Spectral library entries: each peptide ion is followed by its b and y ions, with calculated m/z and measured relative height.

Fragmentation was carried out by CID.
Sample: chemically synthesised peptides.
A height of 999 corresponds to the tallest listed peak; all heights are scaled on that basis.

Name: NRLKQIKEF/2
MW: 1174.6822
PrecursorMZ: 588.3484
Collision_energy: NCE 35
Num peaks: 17
271.1513 61 b2
295.1288 46 y2
377.2401 61 b6²⁺
384.2354 77 b3
423.2238 246 y3
441.2876 799 b7²⁺
505.8089 999 b8²⁺
512.3303 200 b4
531.3269 46 y8²⁺
536.3079 123 y4
640.3889 169 b5
664.3665 31 y5
753.4730 492 b6
792.4614 31 y6
881.5679 277 b7
905.5455 31 y7
1010.6105 15 b8

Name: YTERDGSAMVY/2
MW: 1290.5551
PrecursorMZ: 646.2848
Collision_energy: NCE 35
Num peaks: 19
281.1496 98 y2
394.1609 22 b3
412.1901 22 y3
483.2272 43 y4
506.2137 326 b9²⁺
514.2293 22 y9²⁺
550.2620 43 b4
555.7479 999 b10²⁺
564.7531 43 y10²⁺
570.2592 11 y5
665.2889 22 b5
722.3104 22 b6
742.3076 11 y7
809.3424 33 b7
880.3795 87 b8
898.4088 11 y8
1011.4200 423 b9
1027.4513 22 y9
1110.4884 174 b10

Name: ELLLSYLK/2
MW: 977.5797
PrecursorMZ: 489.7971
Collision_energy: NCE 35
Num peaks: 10
147.1128 40 y1
243.1339 40 b2
260.1969 40 y2
356.2180 20 b3
368.7338 110 y6²⁺
423.2602 350 y3
469.3021 10 b4
510.2922 999 y4
623.3763 240 y5
736.4603 130 y6

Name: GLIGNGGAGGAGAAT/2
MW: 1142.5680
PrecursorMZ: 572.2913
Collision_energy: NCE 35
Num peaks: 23
171.1128 10 b2
191.1026 50 y2
262.1397 20 y3
284.1969 290 b3
319.1612 50 y4
341.2183 60 b4
390.1983 30 y5
447.2198 100 y6
455.2613 270 b5
504.2412 380 y7
512.2827 999 b6
632.2998 130 y9
640.3413 190 b8
689.3213 290 y10
697.3628 190 b9
754.3842 80 b10
803.3642 90 y11
825.4213 110 b11
860.3857 829 y12
882.4428 70 b12
953.4799 270 b13
973.4697 30 y13
1024.5171 300 b14

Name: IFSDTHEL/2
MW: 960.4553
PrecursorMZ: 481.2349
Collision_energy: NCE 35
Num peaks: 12
261.1598 330 b2
348.1918 30 b3
351.1663 20 b6²⁺
398.2034 20 y3
415.6876 140 b7²⁺
424.6929 100 y7²⁺
463.2187 200 b4
499.2511 60 y4
614.2780 50 y5
701.3253 999 b6
830.3679 30 b7
848.3785 90 y7

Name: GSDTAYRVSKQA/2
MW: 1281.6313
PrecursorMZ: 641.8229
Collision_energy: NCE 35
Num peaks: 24
218.1135 50 y2
346.2085 50 y3
361.1354 30 b4
425.7063 20 b8²⁺
432.1725 30 b5
433.2405 110 y4
461.7589 40 y8²⁺
469.2223 30 b9²⁺
512.2827 270 y9²⁺
532.3090 130 y5
533.2698 300 b10²⁺
569.7962 140 y10²⁺
595.2358 40 b6
597.2991 999 b11²⁺
613.3122 70 y11²⁺
688.4100 80 y6
751.3369 90 b7
850.4053 160 b8
851.4734 220 y7
922.5105 90 y8
937.4374 160 b9
1023.5582 20 y9
1065.5323 509 b10
1138.5851 10 y10

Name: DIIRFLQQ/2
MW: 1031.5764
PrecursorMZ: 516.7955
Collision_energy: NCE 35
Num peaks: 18
147.0764 50 y1
229.1183 190 b2
275.1350 280 y2
323.1896 20 b5²⁺
342.2024 110 b3
346.1979 30 y5²⁺
379.7316 20 b6²⁺
388.2191 120 y3
402.7400 160 y6²⁺
443.7609 220 b7²⁺
459.2820 90 y7²⁺
498.3035 549 b4
535.2875 180 y4
645.3719 130 b5
691.3886 300 y5
758.4559 879 b6
804.4727 380 y6
886.5145 999 b7

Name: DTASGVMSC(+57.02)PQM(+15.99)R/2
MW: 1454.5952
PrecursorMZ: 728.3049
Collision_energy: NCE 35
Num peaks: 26
288.1190 10 b3
322.1544 30 y2
375.1510 40 b4
397.6678 10 y6²⁺
432.1725 20 b5
450.2129 10 y3
463.1881 20 y7²⁺
512.7223 240 y8²⁺
531.2409 310 b6
541.2330 10 y9²⁺
547.2657 939 y4
584.7490 190 y10²⁺
620.2676 160 y11²⁺
662.2814 350 b7
670.7914 20 y12²⁺
707.2963 579 y5
749.3134 210 b8
794.3284 819 y6
909.3441 430 b9
925.3688 999 y7
1006.3969 10 b10
1024.4373 120 y8
1081.4587 170 y9
1134.4554 30 b11
1168.4907 70 y10
1281.4908 80 b12

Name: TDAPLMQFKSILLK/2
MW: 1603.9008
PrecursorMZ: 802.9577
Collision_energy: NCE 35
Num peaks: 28
260.1969 20 y2
288.1190 20 b3
373.2809 30 y3
486.3650 20 y4
498.2558 20 b5
554.3334 40 y9²⁺
560.2788 10 b10²⁺
573.3970 60 y5
610.8754 10 y10²⁺
629.2963 40 b6
659.4018 490 y11²⁺
673.3629 40 b12²⁺
694.9203 999 y12²⁺
701.4920 40 y6
729.9049 40 b13²⁺
752.4338 40 y13²⁺
757.3549 60 b7
848.5604 80 y7
904.4233 30 b8
976.6190 80 y8
1032.5183 20 b9
1107.6594 80 y9
1119.5503 40 b10
1220.7435 30 y10
1232.6344 40 b11
1317.7963 40 y11
1345.7184 40 b12
1458.8025 60 b13

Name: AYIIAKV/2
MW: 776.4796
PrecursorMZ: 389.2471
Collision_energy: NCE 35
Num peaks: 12
118.0863 50 y1
235.1077 480 b2
246.1812 30 y2
272.1969 80 y5²⁺
317.2183 120 y3
330.7076 300 b6²⁺
348.1918 260 b3
430.3024 509 y4
461.2758 90 b4
532.3130 120 b5
543.3865 999 y5
660.4079 280 b6

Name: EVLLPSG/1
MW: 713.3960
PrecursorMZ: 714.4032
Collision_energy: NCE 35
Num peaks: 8
229.1183 80 b2
260.1241 649 y3
342.2024 480 b3
373.2082 120 y4
455.2864 999 b4
486.2922 70 y5
552.3392 50 b5
639.3712 60 b6

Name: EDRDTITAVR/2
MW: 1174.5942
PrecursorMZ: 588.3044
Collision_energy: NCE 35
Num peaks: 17
175.1190 40 y1
274.1874 10 y2
345.2245 40 y3
401.1779 30 b3
446.2722 110 y4
451.7143 20 b8²⁺
466.2696 789 y8²⁺
501.2485 50 b9²⁺
516.2049 170 b4
523.7831 999 y9²⁺
559.3562 110 y5
660.4039 190 y6
730.3366 30 b6
775.4308 120 y7
831.3843 20 b7
902.4214 70 b8
1001.4898 140 b9

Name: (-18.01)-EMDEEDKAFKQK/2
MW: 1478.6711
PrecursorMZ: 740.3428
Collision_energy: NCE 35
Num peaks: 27
243.0798 60 b2
275.1714 200 y2
358.1067 240 b3
375.2371 100 y6²⁺
403.2664 240 y3
432.7505 100 y7²⁺
487.1493 230 b4
497.2718 190 y8²⁺
550.3348 470 y4
561.7931 849 y9²⁺
603.2608 180 b10²⁺
616.1919 190 b5
619.3066 210 y10²⁺
621.3719 759 y5
667.2901 889 b11²⁺
684.8268 30 y11²⁺
731.2189 659 b6
749.4669 999 y6
859.3138 80 b7
864.4938 669 y7
930.3510 430 b8
993.5364 230 y8
1077.4193 619 b9
1122.5790 20 y9
1205.5143 909 b10
1237.6060 20 y10
1333.5729 250 b11

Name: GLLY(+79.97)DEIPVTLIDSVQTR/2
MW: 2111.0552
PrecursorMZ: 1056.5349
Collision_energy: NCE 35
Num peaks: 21
404.2252 10 y3
527.2265 30 b4
590.3256 40 y5
642.2535 30 b5
705.3526 80 y6
771.2961 60 b6
818.4366 70 y7
884.3801 240 b7
931.5208 50 y8
1032.5684 100 y9
1080.5013 40 b9
1131.6368 10 y10
1181.5490 20 b10
1228.6896 999 y11
1294.6331 30 b11
1341.7737 50 y12
1407.7172 40 b12
1470.8163 20 y13
1522.7440 20 b13
1585.8431 20 y14
1708.8445 10 b15